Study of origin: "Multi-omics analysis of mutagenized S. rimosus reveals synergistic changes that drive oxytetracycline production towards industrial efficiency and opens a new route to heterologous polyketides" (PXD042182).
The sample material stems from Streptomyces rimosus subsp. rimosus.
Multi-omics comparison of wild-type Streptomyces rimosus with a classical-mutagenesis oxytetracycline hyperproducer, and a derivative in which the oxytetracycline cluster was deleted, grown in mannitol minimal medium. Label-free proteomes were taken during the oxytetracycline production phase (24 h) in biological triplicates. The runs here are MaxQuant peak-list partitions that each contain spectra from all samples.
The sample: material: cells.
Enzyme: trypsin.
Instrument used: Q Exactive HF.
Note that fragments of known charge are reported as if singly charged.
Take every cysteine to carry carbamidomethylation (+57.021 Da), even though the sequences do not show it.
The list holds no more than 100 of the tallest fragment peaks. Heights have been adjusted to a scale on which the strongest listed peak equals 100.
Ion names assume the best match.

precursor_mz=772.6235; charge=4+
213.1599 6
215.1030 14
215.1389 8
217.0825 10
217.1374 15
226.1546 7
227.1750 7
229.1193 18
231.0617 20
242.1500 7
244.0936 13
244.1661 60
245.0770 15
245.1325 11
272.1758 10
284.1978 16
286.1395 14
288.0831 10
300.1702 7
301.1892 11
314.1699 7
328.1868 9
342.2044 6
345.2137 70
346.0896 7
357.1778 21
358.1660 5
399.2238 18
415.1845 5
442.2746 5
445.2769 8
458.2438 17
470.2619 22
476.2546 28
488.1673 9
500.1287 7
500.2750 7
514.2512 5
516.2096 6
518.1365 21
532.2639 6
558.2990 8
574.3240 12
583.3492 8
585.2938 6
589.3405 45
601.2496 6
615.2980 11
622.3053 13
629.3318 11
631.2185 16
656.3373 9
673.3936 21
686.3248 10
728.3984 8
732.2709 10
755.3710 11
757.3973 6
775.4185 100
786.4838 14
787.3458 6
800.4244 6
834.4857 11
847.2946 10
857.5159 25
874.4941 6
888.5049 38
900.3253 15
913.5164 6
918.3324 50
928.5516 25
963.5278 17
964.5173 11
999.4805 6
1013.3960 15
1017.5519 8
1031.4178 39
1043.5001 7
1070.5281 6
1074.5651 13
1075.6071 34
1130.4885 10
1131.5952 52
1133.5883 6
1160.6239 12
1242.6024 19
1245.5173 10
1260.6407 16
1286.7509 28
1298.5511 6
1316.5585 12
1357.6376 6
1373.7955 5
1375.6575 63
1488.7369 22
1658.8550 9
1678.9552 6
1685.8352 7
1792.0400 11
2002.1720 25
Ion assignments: y6 at 775.4185 | y3 at 345.2137 | y12 at 1375.6575 | y2 at 244.1661 | y10 at 1131.5952 | b9 at 918.3324 | y5 at 589.3405 | b10 at 1031.4178 | y7 at 888.5049 | y4 at 476.2546 | y13 at 1488.7369 | b5 at 518.1365 | int. DAIG at 357.1778 | b2 at 231.0617 | int. DALV at 399.2238 | int. DL at 229.1193 | y4-H2O at 458.2438 | b6 at 631.2185 | int. ALV at 284.1978 | y11 at 1260.6407 | b9-H2O at 900.3253 | int. DE at 245.0770 | b10-H2O at 1013.3960 | int. LM-CO at 217.1374 | int. GDL at 286.1395 | int. VD at 215.1030 | y9 at 1074.5651 | int. EGG at 244.0936 | y11-NH3²⁺ at 622.3053 | b13 at 1316.5585 | int. LM at 245.1325 | b7 at 732.2709 | b12 at 1245.5173 | int. TD at 217.0825 | b8 at 847.2946 | b11 at 1130.4885 | int. DDG at 288.0831 | int. IW-CO at 272.1758 | y15 at 1658.8550 | y3-NH3 at 328.1868 | int. LT at 215.1389 | y8 at 1017.5519 | y2-H2O at 226.1546 | b3 at 346.0896 | int. LI at 227.1750 | y8-H2O²⁺ at 500.2750 | b5-H2O at 500.1287 | int. AIG at 242.1500 | int. IW at 300.1702 | y6-H2O at 757.3973 | int. LV at 213.1599 | y12-H2O at 1357.6376 | b13-H2O at 1298.5511 | int. LID at 342.2044 | int. WLMT at 532.2639 | int. IDEG at 415.1845
Top candidate: DDDGDLTDALVDAIGLIDEGGEIWLMTPK
Estimated confidence: firm, 99%
PTMs: none
Explained intensity: 68%
Backbone bonds with an ion: 24 of 28
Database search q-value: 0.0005
Protein match: DUF3052 domain-containing protein (SRIMR7_28270, A0ABY3Z6W5)
Protein positions: 69-97
Organism: Streptomyces rimosus
Residues the ladder does not order: G4-D5, G15-L16, P28-K29